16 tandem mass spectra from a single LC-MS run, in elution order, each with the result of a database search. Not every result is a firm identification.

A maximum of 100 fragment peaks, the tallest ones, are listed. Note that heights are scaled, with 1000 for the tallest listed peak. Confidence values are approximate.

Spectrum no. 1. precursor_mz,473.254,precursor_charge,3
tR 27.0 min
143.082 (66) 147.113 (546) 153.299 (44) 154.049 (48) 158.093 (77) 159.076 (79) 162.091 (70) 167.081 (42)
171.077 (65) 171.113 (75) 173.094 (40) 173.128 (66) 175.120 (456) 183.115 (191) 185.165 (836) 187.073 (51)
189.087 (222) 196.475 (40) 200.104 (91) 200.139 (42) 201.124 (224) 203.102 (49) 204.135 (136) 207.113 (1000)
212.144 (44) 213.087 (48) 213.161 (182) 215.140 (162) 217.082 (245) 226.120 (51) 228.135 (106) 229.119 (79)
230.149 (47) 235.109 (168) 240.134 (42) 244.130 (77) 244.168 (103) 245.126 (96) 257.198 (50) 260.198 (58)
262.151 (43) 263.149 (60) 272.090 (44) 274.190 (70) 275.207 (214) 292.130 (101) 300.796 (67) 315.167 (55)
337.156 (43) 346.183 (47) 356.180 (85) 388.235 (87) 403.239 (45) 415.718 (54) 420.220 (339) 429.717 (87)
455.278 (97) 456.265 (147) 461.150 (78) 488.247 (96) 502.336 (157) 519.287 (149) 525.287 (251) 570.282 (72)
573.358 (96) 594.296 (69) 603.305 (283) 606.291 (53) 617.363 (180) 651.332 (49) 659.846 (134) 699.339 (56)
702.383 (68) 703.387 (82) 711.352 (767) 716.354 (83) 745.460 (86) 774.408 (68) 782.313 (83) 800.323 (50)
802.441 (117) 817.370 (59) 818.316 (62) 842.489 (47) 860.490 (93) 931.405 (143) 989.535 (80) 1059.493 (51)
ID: VLSEEDKN[+0.9840]NIKK
Match confidence: 98%
Species: Rattus norvegicus
Interpreted peaks:
y1 147.113
a2 185.165
b2 213.161
y2-H2O 257.198
y2 275.207
SEED internal 461.150
y4 502.336
y10-H2O²⁺ 594.296
y10²⁺ 603.305
y5 617.363
y11-NH3²⁺ 651.332
y11²⁺ 659.846
y6 745.460
y7 860.490
y8 989.535

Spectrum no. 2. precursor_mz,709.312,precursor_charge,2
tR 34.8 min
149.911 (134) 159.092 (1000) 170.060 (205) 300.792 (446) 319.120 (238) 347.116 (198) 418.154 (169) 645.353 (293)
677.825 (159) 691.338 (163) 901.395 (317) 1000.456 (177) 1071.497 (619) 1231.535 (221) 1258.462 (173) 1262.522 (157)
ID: WC[+57.0215]AVSEH[+57.0215]ENTK
Match confidence: 30%
Interpreted peaks:
imm(W) 159.092
a2 319.120
b2 347.116
b3 418.154
y7 901.395
y8 1000.456
y9 1071.497
y10 1231.535

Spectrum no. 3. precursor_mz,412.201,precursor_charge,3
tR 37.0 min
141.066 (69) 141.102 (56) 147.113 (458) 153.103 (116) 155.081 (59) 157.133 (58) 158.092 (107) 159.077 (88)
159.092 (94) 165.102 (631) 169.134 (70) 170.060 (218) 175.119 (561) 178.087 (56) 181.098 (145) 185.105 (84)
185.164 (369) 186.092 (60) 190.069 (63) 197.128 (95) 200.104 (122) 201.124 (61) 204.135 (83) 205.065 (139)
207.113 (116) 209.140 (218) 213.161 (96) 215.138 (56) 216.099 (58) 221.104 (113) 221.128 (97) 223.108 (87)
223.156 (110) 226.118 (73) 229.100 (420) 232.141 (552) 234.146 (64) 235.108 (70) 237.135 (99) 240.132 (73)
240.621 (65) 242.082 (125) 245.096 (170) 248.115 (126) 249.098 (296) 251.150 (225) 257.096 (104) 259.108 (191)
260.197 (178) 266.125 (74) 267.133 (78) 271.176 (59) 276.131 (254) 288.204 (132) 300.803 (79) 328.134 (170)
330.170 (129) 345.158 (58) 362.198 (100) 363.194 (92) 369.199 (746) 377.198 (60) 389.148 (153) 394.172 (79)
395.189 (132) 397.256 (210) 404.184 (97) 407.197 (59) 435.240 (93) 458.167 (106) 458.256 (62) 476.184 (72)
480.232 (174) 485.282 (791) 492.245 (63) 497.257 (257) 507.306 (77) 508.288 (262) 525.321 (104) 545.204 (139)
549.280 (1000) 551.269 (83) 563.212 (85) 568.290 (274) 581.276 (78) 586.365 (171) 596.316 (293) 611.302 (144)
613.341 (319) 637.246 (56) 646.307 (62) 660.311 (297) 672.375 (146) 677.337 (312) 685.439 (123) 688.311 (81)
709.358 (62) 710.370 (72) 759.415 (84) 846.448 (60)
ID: PM[+15.9949]GSSSFQHLK
Match confidence: 80%
Runners-up: P[+15.9949]MGSSSFQHLK 10%
Interpreted peaks, assuming the first:
y1 147.113
b2-CH4SO 181.098
b2 245.096
y2 260.197
b4 389.148
y3 397.256
b5-H2O 458.167
b5 476.184
y4-H2O 507.306
y4-NH3 508.288
y4 525.321
b6-H2O 545.204
b6 563.212
y5 672.375
y6 759.415
y7 846.448

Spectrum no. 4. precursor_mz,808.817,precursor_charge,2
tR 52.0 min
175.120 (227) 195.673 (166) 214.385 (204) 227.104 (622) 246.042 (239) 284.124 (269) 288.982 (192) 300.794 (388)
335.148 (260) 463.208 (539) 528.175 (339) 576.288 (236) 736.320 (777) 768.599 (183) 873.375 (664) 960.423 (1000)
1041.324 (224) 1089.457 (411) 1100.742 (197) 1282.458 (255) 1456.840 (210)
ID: C[+39.9949]TGPEESHC[+57.0215]LQC[+57.0215]R
Match confidence: 70%
Interpreted peaks:
y1 175.120
PE internal 227.104
GPE internal 284.124
y2 335.148
y3 463.208
b5 528.175
y4 576.288
y5 736.320
y6 873.375
y7 960.423
b9 1041.324
y8 1089.457
b11 1282.458

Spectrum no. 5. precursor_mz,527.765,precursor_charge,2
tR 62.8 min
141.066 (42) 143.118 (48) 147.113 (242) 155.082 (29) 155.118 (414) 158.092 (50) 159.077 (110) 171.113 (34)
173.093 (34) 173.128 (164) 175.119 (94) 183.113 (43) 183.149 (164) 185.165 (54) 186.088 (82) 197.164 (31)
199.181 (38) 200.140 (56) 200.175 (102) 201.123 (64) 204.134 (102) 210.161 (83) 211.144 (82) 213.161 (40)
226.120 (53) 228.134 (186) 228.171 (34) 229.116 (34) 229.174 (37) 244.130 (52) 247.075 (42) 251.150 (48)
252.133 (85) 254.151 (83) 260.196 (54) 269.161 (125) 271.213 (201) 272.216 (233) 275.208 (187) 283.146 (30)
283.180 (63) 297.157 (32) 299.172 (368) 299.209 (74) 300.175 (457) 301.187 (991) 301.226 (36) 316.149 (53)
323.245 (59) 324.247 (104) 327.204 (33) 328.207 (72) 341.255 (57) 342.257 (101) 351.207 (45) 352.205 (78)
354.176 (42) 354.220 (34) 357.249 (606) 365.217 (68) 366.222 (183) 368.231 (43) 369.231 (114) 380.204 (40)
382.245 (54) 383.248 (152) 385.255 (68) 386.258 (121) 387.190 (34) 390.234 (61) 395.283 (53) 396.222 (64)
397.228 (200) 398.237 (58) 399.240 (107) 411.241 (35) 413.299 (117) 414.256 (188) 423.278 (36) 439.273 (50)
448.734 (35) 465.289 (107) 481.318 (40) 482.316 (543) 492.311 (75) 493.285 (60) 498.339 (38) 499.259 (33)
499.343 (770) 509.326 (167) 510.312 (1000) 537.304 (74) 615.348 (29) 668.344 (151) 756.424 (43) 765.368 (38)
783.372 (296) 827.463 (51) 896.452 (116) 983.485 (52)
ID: ASLDMFN[+0.9840]KK
Match confidence: 90%
Species: Rattus norvegicus
Interpreted peaks:
b2-H2O 141.066
y1 147.113
b2 159.077
b3-H2O 254.151
y2 275.208
b4 387.190
y3 390.234
y7²⁺ 448.734
y4 537.304
y5 668.344
y6-H2O 765.368
y6 783.372
y7 896.452
y8 983.485

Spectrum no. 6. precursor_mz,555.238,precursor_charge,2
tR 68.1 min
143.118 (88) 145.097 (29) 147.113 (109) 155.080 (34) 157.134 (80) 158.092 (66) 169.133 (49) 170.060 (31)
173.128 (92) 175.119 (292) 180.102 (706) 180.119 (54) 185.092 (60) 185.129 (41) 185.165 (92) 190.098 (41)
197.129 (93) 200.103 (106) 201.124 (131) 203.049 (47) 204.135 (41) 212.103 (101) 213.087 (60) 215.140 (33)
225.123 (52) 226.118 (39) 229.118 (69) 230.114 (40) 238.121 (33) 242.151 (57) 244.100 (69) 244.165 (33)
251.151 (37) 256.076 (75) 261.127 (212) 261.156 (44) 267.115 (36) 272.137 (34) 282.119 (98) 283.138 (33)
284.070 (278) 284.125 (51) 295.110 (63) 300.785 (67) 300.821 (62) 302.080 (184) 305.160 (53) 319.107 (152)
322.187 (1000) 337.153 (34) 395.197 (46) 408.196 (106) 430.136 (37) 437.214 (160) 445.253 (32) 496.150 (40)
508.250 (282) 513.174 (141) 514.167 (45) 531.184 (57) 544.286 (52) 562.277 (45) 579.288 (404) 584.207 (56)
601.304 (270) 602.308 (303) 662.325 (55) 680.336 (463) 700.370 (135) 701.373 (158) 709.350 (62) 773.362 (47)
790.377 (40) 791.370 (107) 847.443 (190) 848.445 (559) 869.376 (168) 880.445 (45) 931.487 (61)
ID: C[+57.0215]SAQ[-17.0265]TAADFR
Match confidence: 55%
Interpreted peaks:
y1-NH3 158.092
y1 175.119
AQ[-17.0265]T internal 284.125
y2-NH3 305.160
b3 319.107
y2 322.187
b4 430.136
y3 437.214
y4 508.250
b5-H2O 513.174
b5-NH3 514.167
b5 531.184
y5 579.288
b6-H2O 584.207
y6-H2O 662.325
y6 680.336
y7-H2O 773.362
y7 791.370

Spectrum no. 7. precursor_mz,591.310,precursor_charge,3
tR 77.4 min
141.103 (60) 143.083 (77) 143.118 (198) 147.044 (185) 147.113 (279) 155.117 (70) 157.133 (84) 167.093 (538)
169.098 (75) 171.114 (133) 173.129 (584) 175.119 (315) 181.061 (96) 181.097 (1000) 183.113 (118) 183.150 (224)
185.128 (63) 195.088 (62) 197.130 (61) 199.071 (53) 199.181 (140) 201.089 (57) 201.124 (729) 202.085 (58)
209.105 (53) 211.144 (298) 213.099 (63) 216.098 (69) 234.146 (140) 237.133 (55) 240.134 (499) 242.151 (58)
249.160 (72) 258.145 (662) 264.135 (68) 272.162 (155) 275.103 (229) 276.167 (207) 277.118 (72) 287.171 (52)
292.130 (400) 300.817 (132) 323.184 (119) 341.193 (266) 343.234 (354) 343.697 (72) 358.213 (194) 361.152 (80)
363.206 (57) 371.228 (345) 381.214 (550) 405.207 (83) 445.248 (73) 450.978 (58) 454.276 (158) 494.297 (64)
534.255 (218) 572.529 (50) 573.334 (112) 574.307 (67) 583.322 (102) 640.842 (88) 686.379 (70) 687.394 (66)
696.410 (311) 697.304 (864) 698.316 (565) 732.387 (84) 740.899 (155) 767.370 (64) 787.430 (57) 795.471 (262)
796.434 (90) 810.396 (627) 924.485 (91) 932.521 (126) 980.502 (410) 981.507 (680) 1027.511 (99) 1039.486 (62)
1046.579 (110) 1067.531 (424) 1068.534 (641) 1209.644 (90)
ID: YQSLAYNHVLEIH[+57.0215]K
Match confidence: 90%
Species: Rattus norvegicus
Interpreted peaks:
y1 147.113
a2 264.135
b2-NH3 275.103
b2 292.130
y2-H2O 323.184
y2 341.193
b3-H2O 361.152
y3 454.276
y4 583.322
y10²⁺ 640.842
y5 696.410
y12-NH3²⁺ 732.387
y12²⁺ 740.899
y6 795.471
y7 932.521
y8 1046.579
y9 1209.644

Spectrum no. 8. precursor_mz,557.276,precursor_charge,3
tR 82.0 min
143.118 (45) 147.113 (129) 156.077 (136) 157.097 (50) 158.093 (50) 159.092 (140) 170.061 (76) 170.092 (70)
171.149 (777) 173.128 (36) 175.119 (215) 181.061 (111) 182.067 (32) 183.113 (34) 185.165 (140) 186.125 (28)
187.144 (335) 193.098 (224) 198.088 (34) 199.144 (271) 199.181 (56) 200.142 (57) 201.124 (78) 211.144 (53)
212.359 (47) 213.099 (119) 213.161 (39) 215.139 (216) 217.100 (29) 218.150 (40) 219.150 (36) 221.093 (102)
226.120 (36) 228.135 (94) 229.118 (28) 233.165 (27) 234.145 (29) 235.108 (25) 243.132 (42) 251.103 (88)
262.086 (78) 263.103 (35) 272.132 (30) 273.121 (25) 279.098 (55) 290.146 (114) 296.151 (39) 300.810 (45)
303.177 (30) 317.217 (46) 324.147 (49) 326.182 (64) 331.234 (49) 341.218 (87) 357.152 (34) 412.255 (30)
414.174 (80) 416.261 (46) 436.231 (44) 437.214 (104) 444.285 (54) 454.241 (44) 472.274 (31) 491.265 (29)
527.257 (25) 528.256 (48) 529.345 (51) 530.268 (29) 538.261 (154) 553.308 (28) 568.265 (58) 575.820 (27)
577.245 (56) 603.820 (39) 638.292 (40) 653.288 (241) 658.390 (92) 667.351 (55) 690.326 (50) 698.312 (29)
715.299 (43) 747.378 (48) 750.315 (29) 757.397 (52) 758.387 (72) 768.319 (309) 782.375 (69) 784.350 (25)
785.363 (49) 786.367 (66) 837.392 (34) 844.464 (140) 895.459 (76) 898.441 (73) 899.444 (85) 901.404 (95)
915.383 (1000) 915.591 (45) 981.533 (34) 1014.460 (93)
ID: NM[+15.9949]TTGPAHWELLQR
Match confidence: 90%
Species: Rattus norvegicus
Interpreted peaks:
y1-NH3 158.093
imm(W) 159.092
y1 175.119
b2-CH4SO 198.088
b2 262.086
y2 303.177
y3 416.261
y7²⁺ 491.265
y4 529.345
y10²⁺ 603.820
y5 658.390
y6 844.464
y7 981.533

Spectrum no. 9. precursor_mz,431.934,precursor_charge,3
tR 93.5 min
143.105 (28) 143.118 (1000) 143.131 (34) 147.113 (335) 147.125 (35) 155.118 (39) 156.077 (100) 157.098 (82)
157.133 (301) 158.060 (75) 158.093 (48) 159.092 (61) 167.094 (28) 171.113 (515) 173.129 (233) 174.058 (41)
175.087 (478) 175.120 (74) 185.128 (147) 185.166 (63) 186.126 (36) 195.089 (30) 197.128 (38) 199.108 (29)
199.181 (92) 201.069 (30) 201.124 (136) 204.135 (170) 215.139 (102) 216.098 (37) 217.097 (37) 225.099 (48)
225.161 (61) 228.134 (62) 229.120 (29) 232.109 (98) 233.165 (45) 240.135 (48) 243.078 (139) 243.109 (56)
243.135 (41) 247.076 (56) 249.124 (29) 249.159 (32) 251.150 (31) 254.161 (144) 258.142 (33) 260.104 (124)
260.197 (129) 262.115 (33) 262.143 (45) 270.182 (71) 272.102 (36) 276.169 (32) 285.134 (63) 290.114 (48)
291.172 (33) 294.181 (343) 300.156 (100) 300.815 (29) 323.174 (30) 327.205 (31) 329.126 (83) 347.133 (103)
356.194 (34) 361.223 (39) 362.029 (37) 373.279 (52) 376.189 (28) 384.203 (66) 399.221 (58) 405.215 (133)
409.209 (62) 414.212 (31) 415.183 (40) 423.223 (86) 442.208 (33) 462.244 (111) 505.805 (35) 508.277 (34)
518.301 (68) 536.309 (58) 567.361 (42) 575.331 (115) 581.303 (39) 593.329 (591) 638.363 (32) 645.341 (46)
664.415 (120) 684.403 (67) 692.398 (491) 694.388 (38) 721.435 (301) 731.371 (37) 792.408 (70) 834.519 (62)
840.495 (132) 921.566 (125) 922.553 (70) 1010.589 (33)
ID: ALVGLGVSHSILK
Match confidence: 70%
Interpreted peaks:
y1 147.113
a2 157.133
b2 185.128
y2 260.197
y3 373.279
y10²⁺ 505.805
y6 684.403
y8 840.495
y10 1010.589

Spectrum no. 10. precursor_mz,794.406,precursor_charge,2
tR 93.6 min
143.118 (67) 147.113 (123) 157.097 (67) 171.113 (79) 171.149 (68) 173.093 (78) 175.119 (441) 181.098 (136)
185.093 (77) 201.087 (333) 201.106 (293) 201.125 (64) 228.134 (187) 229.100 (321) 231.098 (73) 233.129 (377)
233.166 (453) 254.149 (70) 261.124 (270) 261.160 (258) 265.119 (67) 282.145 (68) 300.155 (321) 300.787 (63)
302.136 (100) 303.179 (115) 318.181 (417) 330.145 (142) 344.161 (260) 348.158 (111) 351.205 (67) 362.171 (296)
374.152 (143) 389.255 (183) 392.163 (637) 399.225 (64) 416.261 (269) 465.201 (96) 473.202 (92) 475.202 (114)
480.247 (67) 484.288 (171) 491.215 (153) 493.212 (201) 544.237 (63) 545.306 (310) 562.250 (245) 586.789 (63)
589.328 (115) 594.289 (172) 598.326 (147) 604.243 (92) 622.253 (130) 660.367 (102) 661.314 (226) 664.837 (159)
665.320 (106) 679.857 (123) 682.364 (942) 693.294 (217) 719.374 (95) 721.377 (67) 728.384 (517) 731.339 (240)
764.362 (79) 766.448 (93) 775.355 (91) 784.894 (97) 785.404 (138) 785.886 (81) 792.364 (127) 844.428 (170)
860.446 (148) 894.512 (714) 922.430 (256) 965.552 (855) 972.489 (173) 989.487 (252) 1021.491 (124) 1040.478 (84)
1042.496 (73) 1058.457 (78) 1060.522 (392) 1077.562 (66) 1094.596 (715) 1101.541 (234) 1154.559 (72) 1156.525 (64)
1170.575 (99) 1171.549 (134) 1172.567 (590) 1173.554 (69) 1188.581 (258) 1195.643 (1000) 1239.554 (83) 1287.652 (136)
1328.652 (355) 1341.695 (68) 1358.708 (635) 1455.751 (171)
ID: MPYTEAVIHEIQR as its M+1 isotope
Match confidence: 99%
Interpreted peaks:
AV-CO internal 143.118
AV internal 171.113
EA-CO internal 173.093
y1 175.119
EA internal 201.087
a2 201.106
b2 229.100
TE internal 231.098
PY-CO internal 233.129
PY internal 261.124
YT internal 265.119
EAV-H2O internal 282.145
EAV internal 300.155
TEA internal 302.136
y2 303.179
PYT-H2O internal 344.161
PYT internal 362.171
b3-H2O 374.152
b3 392.163
y3 416.261
YTEA internal 465.201
b4-H2O 475.202
PYTE internal 491.215
b4 493.212
y4 545.306
PYTEA internal 562.250
y10-H2O²⁺ 589.328
y10²⁺ 598.326
b5-H2O 604.243
b5 622.253
y11²⁺ 679.857
y5 682.364
b6 693.294
y12-H2O²⁺ 719.374
y12²⁺ 728.384
a7 764.362
prec-H2O²⁺ 784.894
b7 792.364
y7 894.512
y8 965.552
b9 1042.496
y9-NH3 1077.562
y9 1094.596
b10 1171.549
y10 1195.643
y11-NH3 1341.695
y11 1358.708
y12 1455.751

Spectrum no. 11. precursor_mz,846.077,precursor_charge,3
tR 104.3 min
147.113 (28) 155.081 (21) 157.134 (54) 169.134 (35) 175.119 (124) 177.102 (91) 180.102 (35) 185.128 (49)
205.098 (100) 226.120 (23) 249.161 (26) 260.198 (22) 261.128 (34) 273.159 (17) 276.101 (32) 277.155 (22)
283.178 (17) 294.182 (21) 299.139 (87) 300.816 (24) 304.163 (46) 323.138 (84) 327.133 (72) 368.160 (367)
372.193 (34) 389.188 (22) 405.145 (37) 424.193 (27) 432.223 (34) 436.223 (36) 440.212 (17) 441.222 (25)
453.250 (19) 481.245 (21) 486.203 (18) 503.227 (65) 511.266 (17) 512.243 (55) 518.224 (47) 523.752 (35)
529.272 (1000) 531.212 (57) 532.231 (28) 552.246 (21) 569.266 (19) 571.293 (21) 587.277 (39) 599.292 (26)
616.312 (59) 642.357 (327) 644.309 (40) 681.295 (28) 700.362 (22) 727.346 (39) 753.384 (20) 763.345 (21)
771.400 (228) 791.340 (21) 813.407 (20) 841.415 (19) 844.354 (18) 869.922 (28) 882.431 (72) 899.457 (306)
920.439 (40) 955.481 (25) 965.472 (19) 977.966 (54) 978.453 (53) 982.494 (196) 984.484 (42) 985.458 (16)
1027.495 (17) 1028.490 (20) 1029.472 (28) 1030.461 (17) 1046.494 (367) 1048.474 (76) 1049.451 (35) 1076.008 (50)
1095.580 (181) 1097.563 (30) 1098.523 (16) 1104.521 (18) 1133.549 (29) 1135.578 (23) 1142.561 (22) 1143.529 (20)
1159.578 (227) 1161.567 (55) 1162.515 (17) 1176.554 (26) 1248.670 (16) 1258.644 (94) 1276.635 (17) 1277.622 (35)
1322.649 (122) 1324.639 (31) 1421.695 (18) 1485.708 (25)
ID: LASGGPVDTGPEYQQ[+0.9840]EVDRELFK
Match confidence: 45%
Runners-up: LASGGPVDTGPEYQ[+0.9840]QEVDRELFK 40%
Species: Rattus norvegicus
Interpreted peaks, assuming the first:
y1 147.113
a2 157.134
b2 185.128
y2-NH3 277.155
y2 294.182
y13²⁺ 841.415
y14²⁺ 869.922
y15²⁺ 920.439
y16²⁺ 977.966
y17²⁺ 1027.495
y18²⁺ 1076.008
y19²⁺ 1104.521
y21²⁺ 1176.554

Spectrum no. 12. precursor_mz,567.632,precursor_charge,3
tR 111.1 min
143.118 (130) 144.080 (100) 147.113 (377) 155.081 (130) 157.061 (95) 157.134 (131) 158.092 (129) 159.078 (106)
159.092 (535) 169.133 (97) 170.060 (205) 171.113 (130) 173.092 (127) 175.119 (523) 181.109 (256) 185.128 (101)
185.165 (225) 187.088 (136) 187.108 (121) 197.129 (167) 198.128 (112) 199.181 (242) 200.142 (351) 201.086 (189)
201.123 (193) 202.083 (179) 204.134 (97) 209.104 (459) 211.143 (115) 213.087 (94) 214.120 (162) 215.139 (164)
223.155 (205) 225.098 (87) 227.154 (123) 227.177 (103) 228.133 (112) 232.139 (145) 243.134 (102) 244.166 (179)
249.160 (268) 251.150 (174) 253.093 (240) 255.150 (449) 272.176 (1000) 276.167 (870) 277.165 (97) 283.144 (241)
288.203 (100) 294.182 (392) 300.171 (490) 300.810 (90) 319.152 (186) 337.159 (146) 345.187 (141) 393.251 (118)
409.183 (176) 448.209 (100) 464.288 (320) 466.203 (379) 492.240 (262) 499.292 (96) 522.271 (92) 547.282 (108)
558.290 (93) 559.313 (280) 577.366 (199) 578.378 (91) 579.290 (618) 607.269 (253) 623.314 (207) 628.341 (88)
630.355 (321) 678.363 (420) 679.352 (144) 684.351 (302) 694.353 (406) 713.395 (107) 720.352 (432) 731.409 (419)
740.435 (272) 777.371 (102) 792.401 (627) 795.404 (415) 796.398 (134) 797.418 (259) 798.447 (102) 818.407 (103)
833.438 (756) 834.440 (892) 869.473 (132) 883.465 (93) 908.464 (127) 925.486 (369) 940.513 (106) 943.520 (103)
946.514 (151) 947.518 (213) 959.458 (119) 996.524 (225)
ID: DHGGVIVNITATLSM[+15.9949]R as its M+1 isotope
Match confidence: 99%
Interpreted peaks:
y1-NH3 158.092
y1 175.119
a2 225.098
b2 253.093
y3-CH4SO 345.187
y3 409.183
b5 466.203
y4 522.271
b6 579.290
y5 623.314
y6-CH4SO 630.355
b7 678.363
y6 694.353
y7-CH4SO 731.409
b8 792.401
y7 795.404

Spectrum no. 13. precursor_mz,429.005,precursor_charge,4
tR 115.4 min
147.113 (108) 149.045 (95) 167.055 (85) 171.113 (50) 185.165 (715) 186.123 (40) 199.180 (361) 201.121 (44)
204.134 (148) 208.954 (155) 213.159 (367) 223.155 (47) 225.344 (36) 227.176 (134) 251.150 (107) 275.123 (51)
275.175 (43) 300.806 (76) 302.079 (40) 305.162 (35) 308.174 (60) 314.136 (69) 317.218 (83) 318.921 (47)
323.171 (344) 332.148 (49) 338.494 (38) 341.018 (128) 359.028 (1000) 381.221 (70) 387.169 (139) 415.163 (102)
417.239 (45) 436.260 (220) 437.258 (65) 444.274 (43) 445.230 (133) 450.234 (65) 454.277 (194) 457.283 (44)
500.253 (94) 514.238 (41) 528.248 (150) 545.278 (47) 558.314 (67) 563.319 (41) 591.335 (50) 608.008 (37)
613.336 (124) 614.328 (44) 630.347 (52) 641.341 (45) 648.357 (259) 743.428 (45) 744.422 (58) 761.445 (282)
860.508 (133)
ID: LLGN[-17.0265]M[+15.9949]IVIVLGHHLGK
Match confidence: 55%
Interpreted peaks:
y1 147.113
y2-H2O 186.123
a2 199.180
y2 204.134
b2 227.176
GN[-17.0265]M[+15.9949] internal 302.079
LGH internal 308.174
y3 317.218
GHH internal 332.148
LGN[-17.0265]M[+15.9949] internal 415.163
LGHH internal 445.230
y4 454.277
a5 500.253
b5 528.248
y5 591.335
y6 648.357
y7-NH3 744.422
y7 761.445
y8 860.508

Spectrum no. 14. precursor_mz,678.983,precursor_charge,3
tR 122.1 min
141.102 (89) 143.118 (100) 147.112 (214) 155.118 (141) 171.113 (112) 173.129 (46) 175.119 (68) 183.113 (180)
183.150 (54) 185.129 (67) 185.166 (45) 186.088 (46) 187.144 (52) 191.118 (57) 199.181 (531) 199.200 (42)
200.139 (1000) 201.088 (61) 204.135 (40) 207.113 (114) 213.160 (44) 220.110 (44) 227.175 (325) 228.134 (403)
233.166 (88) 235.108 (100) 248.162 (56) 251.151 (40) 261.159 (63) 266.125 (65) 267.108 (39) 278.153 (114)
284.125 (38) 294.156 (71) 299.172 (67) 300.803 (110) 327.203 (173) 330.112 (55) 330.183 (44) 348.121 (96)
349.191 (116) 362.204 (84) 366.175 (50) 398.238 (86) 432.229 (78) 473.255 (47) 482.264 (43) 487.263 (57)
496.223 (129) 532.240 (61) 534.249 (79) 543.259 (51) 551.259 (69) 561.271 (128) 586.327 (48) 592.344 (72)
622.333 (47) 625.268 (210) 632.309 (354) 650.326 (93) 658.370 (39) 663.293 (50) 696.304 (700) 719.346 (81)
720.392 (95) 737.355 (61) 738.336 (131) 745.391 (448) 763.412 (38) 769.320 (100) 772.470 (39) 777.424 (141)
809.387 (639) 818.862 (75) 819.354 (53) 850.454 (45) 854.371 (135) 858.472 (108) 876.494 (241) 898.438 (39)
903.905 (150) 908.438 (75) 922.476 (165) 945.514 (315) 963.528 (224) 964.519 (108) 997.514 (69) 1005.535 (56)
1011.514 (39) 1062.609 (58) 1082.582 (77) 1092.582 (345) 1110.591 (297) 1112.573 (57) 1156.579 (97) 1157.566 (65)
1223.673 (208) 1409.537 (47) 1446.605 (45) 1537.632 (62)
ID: unassigned

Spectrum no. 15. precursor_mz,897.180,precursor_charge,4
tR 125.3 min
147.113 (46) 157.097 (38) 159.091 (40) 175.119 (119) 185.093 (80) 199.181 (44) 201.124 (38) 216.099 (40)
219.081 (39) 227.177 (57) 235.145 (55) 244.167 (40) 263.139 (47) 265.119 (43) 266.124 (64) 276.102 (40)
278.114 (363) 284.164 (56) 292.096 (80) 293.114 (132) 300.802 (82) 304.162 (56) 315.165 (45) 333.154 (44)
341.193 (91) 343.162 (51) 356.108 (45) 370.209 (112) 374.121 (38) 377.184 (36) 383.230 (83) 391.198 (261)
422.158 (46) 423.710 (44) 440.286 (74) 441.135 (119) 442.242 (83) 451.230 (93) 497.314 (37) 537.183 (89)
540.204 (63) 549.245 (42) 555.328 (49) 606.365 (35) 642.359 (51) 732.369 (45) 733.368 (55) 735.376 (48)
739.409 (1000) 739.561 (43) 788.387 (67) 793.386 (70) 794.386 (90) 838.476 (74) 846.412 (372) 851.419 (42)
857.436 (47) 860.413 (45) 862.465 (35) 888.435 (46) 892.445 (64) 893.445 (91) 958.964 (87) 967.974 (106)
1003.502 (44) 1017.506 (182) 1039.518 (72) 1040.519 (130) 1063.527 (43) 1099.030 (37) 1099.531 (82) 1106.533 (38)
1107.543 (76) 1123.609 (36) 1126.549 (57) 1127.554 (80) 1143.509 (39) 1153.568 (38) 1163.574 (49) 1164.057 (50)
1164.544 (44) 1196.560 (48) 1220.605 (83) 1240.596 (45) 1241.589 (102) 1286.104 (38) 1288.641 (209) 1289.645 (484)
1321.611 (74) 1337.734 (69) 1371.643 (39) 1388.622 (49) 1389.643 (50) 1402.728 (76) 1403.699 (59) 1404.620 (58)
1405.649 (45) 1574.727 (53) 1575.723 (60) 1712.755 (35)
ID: HQQLLDLAQDHFSSVSQVYEEDAVPSITP[+15.9949]C[+57.0215]R
Match confidence: 25%
Runners-up: HQQLLDLAQDHFSSVSQVYEEDAVP[+15.9949]SITPC[+57.0215]R 15%
Interpreted peaks, assuming the first:
y1 175.119
b2 266.124
y7²⁺ 423.710
y4 549.245
b6 735.376
y7 846.412
b15-H2O²⁺ 851.419
b15²⁺ 860.413
b17-H2O²⁺ 958.964
b17²⁺ 967.974
b18²⁺ 1017.506
b19²⁺ 1099.030
b19²⁺ M+1 1099.531
y29³⁺ 1107.543
b20²⁺ 1163.574
y12-H2O 1371.643
y12 1389.643

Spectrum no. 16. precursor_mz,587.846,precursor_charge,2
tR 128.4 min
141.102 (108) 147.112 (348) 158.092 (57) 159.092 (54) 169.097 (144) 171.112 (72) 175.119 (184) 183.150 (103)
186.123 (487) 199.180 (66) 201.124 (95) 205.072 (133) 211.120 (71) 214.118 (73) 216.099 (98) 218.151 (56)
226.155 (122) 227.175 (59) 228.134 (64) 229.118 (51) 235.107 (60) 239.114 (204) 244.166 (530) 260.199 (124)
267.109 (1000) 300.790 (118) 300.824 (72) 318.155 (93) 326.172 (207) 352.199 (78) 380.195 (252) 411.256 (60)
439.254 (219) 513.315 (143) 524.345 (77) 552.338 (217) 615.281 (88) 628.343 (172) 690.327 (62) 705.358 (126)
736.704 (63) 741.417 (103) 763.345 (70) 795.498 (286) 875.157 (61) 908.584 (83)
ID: [+27.9949]-THLPIDLLPK
Match confidence: 50%
Runners-up: T[+27.9949]HLPIDLLPK 35%
Species: Rattus norvegicus
Interpreted peaks, assuming the first:
y1 147.112
LL-CO internal 199.180
ID-CO internal 201.124
y2-H2O 226.155
LL internal 227.175
ID internal 229.118
a2 239.114
y2 244.166
b2 267.109
PID internal 326.172
a3 352.199
b3 380.195
LPID internal 439.254
PIDLL internal 552.338
b6 705.358
y7 795.498
y8 908.584

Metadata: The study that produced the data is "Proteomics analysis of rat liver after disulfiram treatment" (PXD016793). Sample species: Rattus norvegicus. Conditions of this sample: strain: Sprague-Dawley; material: liver; treatment: disulfiram; dose: 100 mg/kg body weight; medium: standard diet; time: 12 weeks. enzyme=trypsin. The spectra come from Q Exactive, and fragmentation was by HCD.